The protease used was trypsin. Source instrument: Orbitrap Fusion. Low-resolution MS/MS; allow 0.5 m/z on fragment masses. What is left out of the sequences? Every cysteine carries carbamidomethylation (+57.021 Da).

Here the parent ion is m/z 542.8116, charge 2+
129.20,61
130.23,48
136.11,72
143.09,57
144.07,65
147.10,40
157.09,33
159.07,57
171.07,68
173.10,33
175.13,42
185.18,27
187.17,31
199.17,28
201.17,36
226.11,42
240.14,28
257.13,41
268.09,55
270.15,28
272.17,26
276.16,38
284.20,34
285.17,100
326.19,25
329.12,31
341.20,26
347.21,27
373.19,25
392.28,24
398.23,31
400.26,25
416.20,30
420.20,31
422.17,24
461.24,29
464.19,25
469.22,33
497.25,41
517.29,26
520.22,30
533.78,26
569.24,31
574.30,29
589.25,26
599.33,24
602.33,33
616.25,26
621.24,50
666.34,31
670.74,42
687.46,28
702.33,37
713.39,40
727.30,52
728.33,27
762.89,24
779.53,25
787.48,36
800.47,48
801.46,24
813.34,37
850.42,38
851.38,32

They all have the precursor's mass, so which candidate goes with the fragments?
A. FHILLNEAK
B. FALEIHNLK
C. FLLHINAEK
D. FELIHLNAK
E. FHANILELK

Answer A: FHILLNEAK. A count of matched b and y ions gives 10 for A, 4 for B, 6 for C, 2 for D and 5 for E.

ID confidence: 0.99
What each peak is: 147.10 is y1 | 347.21 is y3 | 461.24 is y4 | 574.30 is y5 | 687.46 is y6 | 800.47 is y7 | 469.22 is y8++ | 285.17 is b2 | 398.23 is b3 | 257.13 is a2 | 533.78 is precursor-H2O++ | 801.46 is y7 13C